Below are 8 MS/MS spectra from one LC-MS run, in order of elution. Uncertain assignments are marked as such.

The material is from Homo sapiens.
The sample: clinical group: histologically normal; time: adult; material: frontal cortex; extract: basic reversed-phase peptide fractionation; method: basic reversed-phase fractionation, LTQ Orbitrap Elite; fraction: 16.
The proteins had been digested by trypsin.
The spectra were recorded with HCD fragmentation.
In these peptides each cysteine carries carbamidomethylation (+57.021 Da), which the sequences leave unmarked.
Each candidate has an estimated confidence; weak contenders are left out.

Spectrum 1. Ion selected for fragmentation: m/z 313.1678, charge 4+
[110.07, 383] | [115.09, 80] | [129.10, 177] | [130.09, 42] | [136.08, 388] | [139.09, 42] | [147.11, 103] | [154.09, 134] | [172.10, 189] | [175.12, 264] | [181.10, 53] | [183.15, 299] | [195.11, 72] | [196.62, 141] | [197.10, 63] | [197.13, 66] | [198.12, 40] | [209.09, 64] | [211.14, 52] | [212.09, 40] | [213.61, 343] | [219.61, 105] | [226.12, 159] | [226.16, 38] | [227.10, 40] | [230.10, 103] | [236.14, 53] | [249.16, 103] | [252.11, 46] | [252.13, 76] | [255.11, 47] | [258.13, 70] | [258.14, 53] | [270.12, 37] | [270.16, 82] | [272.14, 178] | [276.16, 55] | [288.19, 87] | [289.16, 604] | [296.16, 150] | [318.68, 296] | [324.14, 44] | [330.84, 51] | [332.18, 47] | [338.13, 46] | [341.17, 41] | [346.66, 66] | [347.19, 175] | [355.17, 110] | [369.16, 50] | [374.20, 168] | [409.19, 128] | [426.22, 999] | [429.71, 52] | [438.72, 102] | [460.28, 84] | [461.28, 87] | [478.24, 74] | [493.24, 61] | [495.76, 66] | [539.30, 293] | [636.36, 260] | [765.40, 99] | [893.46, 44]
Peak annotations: y3 (426.22), y2 (289.16), H immonium (110.07), y3 2+ (213.61), internal PI-CO (183.15), y5 2+ (318.68), y4 (539.30), y1 (175.12), y5 (636.36), y2-NH3 (272.14), y6-H2O 2+ (374.20), internal PQ (226.12), y3-NH3 (409.19), y7-NH3 2+ (438.72), y6 (765.40), y4 2+ (270.16), y8 2+ (495.76), internal EP-H2O (209.09), internal PI (211.14), y8 3+ (330.84), internal HN (252.11), y7 (893.46), internal PQ-CO (198.12), internal EP (227.10), internal KP (226.16)
Likeliest peptide: MKPQEPIHNR (very strong)

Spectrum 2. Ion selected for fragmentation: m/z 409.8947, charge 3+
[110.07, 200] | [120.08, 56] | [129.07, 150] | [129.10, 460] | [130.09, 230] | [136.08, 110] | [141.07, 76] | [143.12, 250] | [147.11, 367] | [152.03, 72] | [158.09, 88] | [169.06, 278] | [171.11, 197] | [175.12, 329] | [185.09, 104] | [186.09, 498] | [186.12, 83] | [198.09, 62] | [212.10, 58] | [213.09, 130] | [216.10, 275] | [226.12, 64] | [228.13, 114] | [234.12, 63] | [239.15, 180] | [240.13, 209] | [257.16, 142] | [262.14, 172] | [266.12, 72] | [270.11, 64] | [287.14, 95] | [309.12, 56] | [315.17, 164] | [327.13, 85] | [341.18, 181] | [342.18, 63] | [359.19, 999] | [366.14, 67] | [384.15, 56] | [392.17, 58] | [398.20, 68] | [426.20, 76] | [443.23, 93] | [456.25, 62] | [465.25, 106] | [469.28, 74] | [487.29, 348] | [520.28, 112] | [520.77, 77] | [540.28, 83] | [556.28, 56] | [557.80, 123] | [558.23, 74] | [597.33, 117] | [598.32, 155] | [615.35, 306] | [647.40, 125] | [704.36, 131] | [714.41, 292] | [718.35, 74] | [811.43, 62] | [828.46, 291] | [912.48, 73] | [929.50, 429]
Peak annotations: y3 (359.19), internal GQ (186.09), y1-H2O (129.10), y8 (929.50), y1 (147.11), y4 (487.29), y5 (615.35), y6 (714.41), y7 (828.46), internal TN (216.10), a2 (143.12), y1-NH3 (130.09), b2 (171.11), y3-H2O (341.18), y2 (262.14), internal TNV (315.17), y5-NH3 (598.32), internal QK (257.16), internal PD (213.09), y10 2+ (557.80), y5-H2O (597.33), internal VQ (228.13), y9-H2O 2+ (520.28), y8 2+ (465.25), internal PD-CO (185.09), internal GQT (287.14), internal QTNV (443.23), internal GQ-CO (158.09), y9-NH3 2+ (520.77), y4-H2O (469.28), y8-NH3 (912.48), internal NVQ (342.18), internal TN-H2O (198.09), y7-NH3 (811.43), y8-H2O 2+ (456.25)
Likeliest peptide: IGQTNVQKPDK (very strong)

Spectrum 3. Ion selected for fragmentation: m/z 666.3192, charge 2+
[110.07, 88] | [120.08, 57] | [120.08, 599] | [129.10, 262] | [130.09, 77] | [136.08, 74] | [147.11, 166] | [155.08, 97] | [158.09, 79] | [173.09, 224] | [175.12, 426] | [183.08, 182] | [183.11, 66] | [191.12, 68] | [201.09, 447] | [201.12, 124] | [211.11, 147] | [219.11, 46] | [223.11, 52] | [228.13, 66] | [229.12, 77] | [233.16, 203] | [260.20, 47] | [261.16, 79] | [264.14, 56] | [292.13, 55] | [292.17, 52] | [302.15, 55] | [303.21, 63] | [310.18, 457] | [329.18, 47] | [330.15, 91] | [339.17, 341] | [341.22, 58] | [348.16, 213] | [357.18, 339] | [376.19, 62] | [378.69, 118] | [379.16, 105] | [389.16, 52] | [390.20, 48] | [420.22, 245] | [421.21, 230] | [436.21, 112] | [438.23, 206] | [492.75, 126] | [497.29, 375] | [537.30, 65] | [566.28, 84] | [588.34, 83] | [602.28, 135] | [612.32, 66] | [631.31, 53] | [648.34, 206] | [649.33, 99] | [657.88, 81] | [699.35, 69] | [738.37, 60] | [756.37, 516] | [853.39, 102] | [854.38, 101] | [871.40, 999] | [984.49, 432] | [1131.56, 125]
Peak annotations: y8 (871.40), F immonium (120.08), y7 (756.37), b2 (201.09), y9 (984.49), y1 (175.12), y4 (497.29), a2 (173.09), b3 (348.16), internal FL-CO (233.16), b2-H2O (183.08), y9 2+ (492.75), y10 (1131.56), internal LN(deam)-CO (201.12), y7 2+ (378.69), y8 2+ (436.21), y8-H2O (853.39), y8-NH3 (854.38), b3-H2O (330.15), H immonium (110.07), y10 2+ (566.28), y1-NH3 (158.09), internal FL (261.16), internal LN(deam) (229.12), y6 (699.35), internal AF-CO (191.12), y5 (612.32), y2 (303.21), internal FLN(deam) (376.19), y7-H2O (738.37), internal AF (219.11)
Likeliest peptide: EAFLN(deam)GSDGHKR (very strong)

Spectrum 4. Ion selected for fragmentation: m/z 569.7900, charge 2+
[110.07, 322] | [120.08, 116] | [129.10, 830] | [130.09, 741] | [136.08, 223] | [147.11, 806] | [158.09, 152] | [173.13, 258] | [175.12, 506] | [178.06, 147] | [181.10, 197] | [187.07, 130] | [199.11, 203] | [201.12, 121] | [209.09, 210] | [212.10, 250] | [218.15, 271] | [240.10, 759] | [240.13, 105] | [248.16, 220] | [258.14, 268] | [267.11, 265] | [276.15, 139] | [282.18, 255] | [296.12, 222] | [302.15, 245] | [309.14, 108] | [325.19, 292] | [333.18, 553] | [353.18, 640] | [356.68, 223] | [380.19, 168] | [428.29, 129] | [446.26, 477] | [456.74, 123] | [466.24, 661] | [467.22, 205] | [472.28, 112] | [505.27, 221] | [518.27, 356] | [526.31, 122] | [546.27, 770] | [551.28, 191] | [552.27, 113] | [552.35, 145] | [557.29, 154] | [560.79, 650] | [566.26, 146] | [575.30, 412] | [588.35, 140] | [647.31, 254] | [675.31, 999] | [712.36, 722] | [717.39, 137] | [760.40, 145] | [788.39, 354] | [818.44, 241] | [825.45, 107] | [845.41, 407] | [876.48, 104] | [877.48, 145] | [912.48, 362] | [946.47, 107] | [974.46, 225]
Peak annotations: b6-H2O (675.31), y1-H2O (129.10), y1 (147.11), b5-H2O (546.27), y1-NH3 (130.09), y6 (712.36), parent-H2O 2+ (560.79), y3 (333.18), y4 (446.26), y5 (575.30), b8-H2O (845.41), y8 (912.48), b7-H2O (788.39), H immonium (110.07), y2-H2O (258.14), internal HE (267.11), internal SL-CO (173.13), b9-H2O (974.46), y6 2+ (356.68), b3-H2O (296.12), y9 2+ (505.27), b2-H2O (209.09), internal SLHE (467.22), a2 (199.11), internal LHE (380.19), y5-H2O (557.29), y2 (276.15), internal GE (187.07), y8 2+ (456.74), internal SL (201.12), y7 (825.45)
Likeliest peptide: EPSLHEIGEK (very strong)

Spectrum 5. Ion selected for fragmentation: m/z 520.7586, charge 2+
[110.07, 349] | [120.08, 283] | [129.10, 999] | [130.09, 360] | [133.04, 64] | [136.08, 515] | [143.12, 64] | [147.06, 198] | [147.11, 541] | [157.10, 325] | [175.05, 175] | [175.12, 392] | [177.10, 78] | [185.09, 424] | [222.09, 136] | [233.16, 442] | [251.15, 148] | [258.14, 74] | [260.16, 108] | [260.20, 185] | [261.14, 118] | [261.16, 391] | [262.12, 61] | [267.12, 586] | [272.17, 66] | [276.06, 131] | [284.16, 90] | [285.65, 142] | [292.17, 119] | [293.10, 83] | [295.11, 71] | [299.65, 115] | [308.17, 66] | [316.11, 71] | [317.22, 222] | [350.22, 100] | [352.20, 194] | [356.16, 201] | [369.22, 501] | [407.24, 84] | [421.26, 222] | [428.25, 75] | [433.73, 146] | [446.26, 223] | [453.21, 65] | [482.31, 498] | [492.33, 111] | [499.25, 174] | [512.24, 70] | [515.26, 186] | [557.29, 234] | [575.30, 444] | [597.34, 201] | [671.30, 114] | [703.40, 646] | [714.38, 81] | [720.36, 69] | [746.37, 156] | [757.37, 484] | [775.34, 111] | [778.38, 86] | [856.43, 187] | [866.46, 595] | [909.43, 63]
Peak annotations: y1-H2O (129.10), y6 (703.40), y7 (866.46), y1 (147.11), Y immonium (136.08), y5 (575.30), y1-NH3 (130.09), y5-H2O (557.29), y4 (446.26), y3 (317.22), a1 (147.06), y2 (260.20), b1 (175.05), y7 2+ (433.73), y4-H2O (428.25), internal EEG (316.11), parent-NH3 2+ (512.24)
Likeliest peptide: (carb)-MYKEEGLK (very strong)

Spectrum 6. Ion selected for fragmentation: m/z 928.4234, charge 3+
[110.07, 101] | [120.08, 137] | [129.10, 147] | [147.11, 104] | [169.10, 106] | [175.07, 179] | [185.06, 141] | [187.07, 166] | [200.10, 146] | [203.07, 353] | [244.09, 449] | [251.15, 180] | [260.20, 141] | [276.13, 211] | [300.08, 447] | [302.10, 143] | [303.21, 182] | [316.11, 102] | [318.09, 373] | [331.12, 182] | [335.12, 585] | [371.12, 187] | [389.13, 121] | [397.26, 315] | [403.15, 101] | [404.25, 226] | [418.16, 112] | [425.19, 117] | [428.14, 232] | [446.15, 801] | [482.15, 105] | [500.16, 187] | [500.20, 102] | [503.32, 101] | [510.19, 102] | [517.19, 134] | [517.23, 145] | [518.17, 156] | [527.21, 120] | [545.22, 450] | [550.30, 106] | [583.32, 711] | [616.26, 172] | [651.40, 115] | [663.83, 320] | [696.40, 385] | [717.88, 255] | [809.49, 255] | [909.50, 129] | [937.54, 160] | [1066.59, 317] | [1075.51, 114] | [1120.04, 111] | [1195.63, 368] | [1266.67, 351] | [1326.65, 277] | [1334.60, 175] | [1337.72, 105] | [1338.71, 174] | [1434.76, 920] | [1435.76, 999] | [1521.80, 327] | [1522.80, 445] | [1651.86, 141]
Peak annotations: y13 isotope (1435.76), y13 (1434.76), b4 (446.15), y5 (583.32), b5 (545.22), internal DQ (244.09), b3-H2O (300.08), y14 isotope (1522.80), y6 (696.40), b3 (318.09), y10 (1195.63), b2 (203.07), y11 (1266.67), y14 (1521.80), y9 (1066.59), y3 (397.26), y13 2+ (717.88), y7 (809.49), b4-H2O (428.14), internal SDQ (331.12), internal HI (251.15), a2 (175.07), b6 (616.26), internal GE (187.07), y8 (937.54), y1-H2O (129.10), internal AQ (200.10), a5 (517.23), internal DGE (302.10), y2 (260.20), b2-H2O (185.06), internal SDGE (389.13), b5-H2O (527.21), a4 (418.16), internal PA (169.10), y1 (147.11), internal GEE (316.11), H immonium (110.07), internal GEES (403.15)
Likeliest peptide: DSDQVAQSDGEESPAAEEQLLGEHIK picked at isotope +1 (moderate) or DSDQVAQ(deam)SDGEESPAAEEQLLGEHIK (very weak)
Deamidation and a 13C precursor both add about 1 Da.

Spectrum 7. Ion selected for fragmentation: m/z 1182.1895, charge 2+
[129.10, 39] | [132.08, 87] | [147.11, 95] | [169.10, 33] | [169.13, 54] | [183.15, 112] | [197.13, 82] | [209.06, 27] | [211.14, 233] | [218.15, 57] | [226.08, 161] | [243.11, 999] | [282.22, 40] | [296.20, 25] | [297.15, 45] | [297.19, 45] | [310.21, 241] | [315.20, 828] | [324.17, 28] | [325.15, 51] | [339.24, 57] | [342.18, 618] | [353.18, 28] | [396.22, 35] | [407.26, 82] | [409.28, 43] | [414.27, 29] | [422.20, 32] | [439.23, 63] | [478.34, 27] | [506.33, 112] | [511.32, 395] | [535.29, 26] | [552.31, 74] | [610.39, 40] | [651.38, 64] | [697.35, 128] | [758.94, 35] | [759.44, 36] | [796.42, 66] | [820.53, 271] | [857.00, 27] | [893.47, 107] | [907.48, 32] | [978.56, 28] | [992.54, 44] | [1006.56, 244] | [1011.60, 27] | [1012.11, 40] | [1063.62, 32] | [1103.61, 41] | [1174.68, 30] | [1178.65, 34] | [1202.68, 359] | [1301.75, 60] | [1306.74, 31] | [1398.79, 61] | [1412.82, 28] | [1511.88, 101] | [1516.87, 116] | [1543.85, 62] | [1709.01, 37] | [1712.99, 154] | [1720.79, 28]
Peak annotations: b2 (243.11), y3 (315.20), b3 (342.18), y5 (511.32), y8 (820.53), internal VPI (310.21), internal PI (211.14), b2-NH3 (226.08), y16 (1712.99), internal PLKDQD (697.35), y14 (1516.87), internal PI-CO (183.15), internal PIVPV (506.33), y1 (147.11), internal VP (197.13), internal PIVP (407.26), b5 (552.31), b6 (651.38), b4 (439.23), b14 (1543.85), y2 (218.15), internal PLK (339.24), internal VP-CO (169.13), b3-NH3 (325.15), y3-H2O (297.19), internal VPIV (409.28), y6 (610.39), y19 2+ isotope (1012.11), y1-H2O (129.10), y14 2+ isotope (759.44), y14 2+ (758.94), y11 (1178.65), internal PA (169.10), b4-NH3 (422.20), y10 (1063.62), y12 (1306.74), y4 (414.27), b3-H2O (324.17), y19 2+ (1011.60), y16 2+ (857.00), b5-NH3 (535.29), internal VPV (296.20)
Likeliest peptide: NQVPIVPVPLKDQDPLVPVPAK (very strong)

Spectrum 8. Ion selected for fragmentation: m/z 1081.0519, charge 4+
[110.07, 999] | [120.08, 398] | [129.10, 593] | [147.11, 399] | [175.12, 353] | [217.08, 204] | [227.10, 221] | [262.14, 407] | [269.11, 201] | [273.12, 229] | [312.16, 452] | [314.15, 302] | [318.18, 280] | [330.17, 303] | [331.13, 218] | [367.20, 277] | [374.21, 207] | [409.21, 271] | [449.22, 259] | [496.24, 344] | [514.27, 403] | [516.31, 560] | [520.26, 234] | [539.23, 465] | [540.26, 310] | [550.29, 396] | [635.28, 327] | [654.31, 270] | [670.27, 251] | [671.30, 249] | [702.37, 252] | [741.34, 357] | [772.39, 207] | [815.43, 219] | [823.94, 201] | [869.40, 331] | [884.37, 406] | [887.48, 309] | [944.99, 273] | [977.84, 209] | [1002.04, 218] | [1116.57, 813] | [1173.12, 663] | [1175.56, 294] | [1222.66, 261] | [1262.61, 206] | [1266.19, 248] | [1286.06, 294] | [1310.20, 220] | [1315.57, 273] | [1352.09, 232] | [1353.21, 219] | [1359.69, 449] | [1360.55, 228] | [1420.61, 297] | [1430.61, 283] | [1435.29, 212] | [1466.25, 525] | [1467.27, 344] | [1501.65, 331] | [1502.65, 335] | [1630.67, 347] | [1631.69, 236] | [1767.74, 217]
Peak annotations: H immonium (110.07), y19 2+ (1116.57), y20 2+ (1173.12), y4 (516.31), y26 2+ (1466.25), b3-H2O (312.16), F immonium (120.08), y1 (175.12), y15 2+ (887.48), b3 (330.17), b10 (1175.56), y16 2+ (944.99), y21 2+ (1222.66), y12 2+ (702.37), y22 2+ (1266.19), y7 (815.43), y24 2+ (1353.21), y26 3+ (977.84), b2 (217.08)
Likeliest peptide: ESIFFNSHNVSKPESSSVLTELDKIEGVFERPSDEVIR (strong)